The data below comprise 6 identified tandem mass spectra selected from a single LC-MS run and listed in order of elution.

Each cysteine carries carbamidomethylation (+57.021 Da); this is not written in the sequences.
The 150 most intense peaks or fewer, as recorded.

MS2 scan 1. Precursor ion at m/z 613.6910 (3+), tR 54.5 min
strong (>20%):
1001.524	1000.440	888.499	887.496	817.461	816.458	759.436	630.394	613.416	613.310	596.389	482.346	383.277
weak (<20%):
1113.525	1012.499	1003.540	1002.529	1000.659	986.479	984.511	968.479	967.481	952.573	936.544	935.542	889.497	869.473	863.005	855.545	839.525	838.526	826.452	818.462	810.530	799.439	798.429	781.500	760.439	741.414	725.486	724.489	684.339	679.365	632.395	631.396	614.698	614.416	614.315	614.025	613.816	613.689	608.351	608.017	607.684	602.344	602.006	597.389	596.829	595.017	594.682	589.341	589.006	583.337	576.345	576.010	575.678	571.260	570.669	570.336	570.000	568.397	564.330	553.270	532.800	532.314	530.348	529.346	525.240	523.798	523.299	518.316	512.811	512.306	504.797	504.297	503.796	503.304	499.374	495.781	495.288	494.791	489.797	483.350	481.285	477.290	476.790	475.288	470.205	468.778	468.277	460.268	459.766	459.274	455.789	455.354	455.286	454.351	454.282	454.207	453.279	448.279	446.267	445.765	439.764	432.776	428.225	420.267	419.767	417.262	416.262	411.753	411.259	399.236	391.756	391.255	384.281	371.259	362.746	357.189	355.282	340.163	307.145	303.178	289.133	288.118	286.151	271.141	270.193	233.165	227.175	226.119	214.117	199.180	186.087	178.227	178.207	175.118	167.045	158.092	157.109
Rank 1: RLIVNK(gg)NAGETLLQR
Est. probability: 99%
Close rivals: n/a
Precursor mass error: +1.4 ppm
What each peak is:
175.118	y1
303.178	y2
416.262	y3
529.346	y4
630.394	y5
759.436	y6
816.458	y7
887.496	y8
679.365	y11²⁺
270.193	b2
383.277	b3
482.346	b4
596.389	b5
838.526	b6
419.767	b6²⁺
952.573	b7
476.790	b7²⁺
512.306	b8²⁺
157.109	y1-H2O
158.092	y1-NH3
286.151	y2-NH3
399.236	y3-NH3
984.511	y9-NH3
233.165	b4-NH3²⁺
935.542	b7-NH3
468.277	b7-NH3²⁺
503.304	b8-H2O²⁺
503.796	b8-NH3²⁺
596.829	b10-NH3²⁺
355.282	a3
454.351	a4
568.397	a5
810.530	a6
607.684	parent-H2O³⁺
608.017	parent-NH3³⁺
613.689	parent³⁺
186.087	internal NA
199.180	internal LI-CO
214.117	internal VN
227.175	internal LI
288.118	internal GET
357.189	internal NK(gg)
428.225	internal K(gg)NA
384.281	b3 13C
417.262	y3 13C
420.267	b6²⁺ 13C
455.354	a4 13C
468.778	b7-NH3²⁺ 13C
477.290	b7²⁺ 13C
483.350	b4 13C
504.297	b8-NH3²⁺ 13C
504.797	b8-NH3²⁺ 13C2
512.811	b8²⁺ 13C
530.348	y4 13C
597.389	b5 13C
608.351	parent-NH3³⁺ 13C
614.025	parent³⁺ 13C
631.396	y5 13C
632.395	y5 13C2
760.439	y6 13C
817.461	y7 13C
818.462	y7 13C2
839.525	b6 13C
888.499	y8 13C
889.497	y8 13C2
936.544	b7-NH3 13C

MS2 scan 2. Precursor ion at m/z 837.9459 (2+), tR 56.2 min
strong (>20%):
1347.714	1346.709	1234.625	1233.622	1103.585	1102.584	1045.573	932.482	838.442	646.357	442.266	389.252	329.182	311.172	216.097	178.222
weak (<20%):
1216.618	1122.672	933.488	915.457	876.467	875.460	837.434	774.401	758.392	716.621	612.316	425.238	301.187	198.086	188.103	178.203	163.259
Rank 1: NTLIMGLGTQGAEK(gg)K
Est. probability: 98%
Close rivals: n/a
Precursor mass error: +0.1 ppm; Protein match: E3 ubiquitin-protein ligase MIB1 (MIB1, Q86YT6); Taxon: Homo sapiens
What each peak is:
389.252	y2
646.357	y5
774.401	y6
875.460	y7
932.482	y8
1045.573	y9
1102.584	y10
1233.622	y11
1346.709	y12
216.097	b2
329.182	b3
442.266	b4
915.457	y8-NH3
1216.618	y11-NH3
198.086	b2-H2O
311.172	b3-H2O
425.238	b4-NH3
612.316	b6-H2O
188.103	a2
301.187	a3
876.467	y7 13C
933.488	y8 13C
1103.585	y10 13C
1234.625	y11 13C
1347.714	y12 13C

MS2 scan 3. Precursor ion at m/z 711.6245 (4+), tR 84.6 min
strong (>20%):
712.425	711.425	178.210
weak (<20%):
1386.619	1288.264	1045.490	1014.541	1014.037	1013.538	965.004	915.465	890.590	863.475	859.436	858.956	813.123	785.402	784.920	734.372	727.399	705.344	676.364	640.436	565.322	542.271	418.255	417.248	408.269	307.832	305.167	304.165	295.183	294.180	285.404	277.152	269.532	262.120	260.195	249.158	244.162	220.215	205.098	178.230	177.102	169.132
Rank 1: LYNQGK(gg)PVNFDDYGDIHIPAVILK
Est. probability: 90%
Close rivals: n/a
Precursor mass error: +1.2 ppm; Protein match: Rho GTPase-activating protein 8 (ARHGAP8, P85298); Taxon: Homo sapiens
What each peak is:
260.195	y2
640.436	y6
890.590	y8
727.399	y13²⁺
784.920	y14²⁺
965.004	y17²⁺
1013.538	y18²⁺
277.152	b2
915.465	b7
249.158	a2
1014.037	y18²⁺ 13C
1014.541	y18²⁺ 13C2

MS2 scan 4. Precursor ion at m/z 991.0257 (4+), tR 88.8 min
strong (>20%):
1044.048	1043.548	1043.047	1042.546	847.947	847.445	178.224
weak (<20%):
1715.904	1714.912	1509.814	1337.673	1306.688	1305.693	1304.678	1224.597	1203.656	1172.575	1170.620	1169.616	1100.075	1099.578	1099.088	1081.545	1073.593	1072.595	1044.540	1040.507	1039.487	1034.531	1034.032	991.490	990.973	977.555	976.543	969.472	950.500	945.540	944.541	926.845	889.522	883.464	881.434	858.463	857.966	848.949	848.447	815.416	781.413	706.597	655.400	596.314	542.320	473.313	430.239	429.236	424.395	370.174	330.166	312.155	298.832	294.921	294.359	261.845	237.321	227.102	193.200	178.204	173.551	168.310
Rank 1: DTIVLLCKPEPELNAAIPSANPAK(gg)TMQGSEVVNVLK
Est. probability: 90%
Close rivals: n/a
Precursor mass error: +0.9 ppm; Protein match: Programmed cell death 6-interacting protein (PDCD6IP, Q8WUM4); Taxon: Homo sapiens
What each peak is:
473.313	y4
944.541	y9
1072.595	y10
1203.656	y11
1304.678	y12
1714.912	y15
857.966	y15²⁺
950.500	y17²⁺
1042.546	y19²⁺
1099.088	y20²⁺
330.166	b3
429.236	b4
542.320	b5
655.400	b6
1169.616	b10
847.445	b15²⁺
1034.032	y19-NH3²⁺
312.155	b3-H2O
227.102	internal PE
370.174	internal PSAN
430.239	b4 13C
847.947	b15²⁺ 13C
848.447	b15²⁺ 13C2
848.949	b15²⁺ 13C3
858.463	y15²⁺ 13C
945.540	y9 13C
1034.531	y19-NH3²⁺ 13C
1043.047	y19²⁺ 13C
1043.548	y19²⁺ 13C2
1044.048	y19²⁺ 13C3
1073.593	y10 13C
1170.620	b10 13C
1715.904	y15 13C

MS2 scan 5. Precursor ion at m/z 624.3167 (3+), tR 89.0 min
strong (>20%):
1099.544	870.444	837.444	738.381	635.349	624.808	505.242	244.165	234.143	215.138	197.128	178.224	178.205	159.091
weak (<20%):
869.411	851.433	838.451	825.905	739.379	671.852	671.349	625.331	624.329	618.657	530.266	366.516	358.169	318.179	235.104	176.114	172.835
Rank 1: EITWK(gg)DFVNNYLSK
Est. probability: 90%
Close rivals: n/a
Precursor mass error: +1.2 ppm; Protein match: Mitochondrial inner membrane m-AAA protease component AFG3L2 (AFG3L2, Q9Y4W6); Taxon: Homo sapiens
What each peak is:
234.143	y2
738.381	y6
837.444	y7
1099.544	y9
671.349	y10²⁺
530.266	b4
869.411	b6-H2O
215.138	a2
505.242	internal K(gg)DF
159.091	immonium W
671.852	y10²⁺ 13C
739.379	y6 13C
838.451	y7 13C

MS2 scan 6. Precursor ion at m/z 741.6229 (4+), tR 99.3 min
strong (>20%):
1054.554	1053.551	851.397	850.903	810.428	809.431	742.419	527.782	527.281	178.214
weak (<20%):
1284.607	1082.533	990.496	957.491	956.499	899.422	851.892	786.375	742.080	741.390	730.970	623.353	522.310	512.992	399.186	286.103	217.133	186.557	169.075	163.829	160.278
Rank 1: DSTLGGK(gg)AFHITNDEPIPFWTFLSR
Est. probability: 90%
Close rivals: n/a
Precursor mass error: +0.4 ppm; Protein match: Sterol-4-alpha-carboxylate 3-dehydrogenase, decarboxylating (NSDHL, Q15738); Taxon: Homo sapiens
What each peak is:
522.310	y4
623.353	y5
809.431	y6
956.499	y7
1053.551	y8
527.281	y8²⁺
786.375	b14²⁺
850.903	b15²⁺
899.422	b16²⁺
286.103	b3-H2O
399.186	b4-H2O
527.782	y8²⁺ 13C
810.428	y6 13C
851.397	b15²⁺ 13C
851.892	b15²⁺ 13C2
1054.554	y8 13C

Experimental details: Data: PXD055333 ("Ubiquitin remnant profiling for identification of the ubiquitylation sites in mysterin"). The sample under study is from Homo sapiens. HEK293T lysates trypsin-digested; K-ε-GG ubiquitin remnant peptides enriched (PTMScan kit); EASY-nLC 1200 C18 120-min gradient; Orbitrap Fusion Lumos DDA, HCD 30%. Conditions of this sample: strain: HEK293T; material: cells; genotype: mysterin RING finger and ATPase mutant (H4014N/K2426A/K2775A) overexpression; extract: K-ε-GG ubiquitin remnant peptide enrichment. Protein cleavage by trypsin. How were the spectra acquired? On Orbitrap Fusion Lumos, using HCD.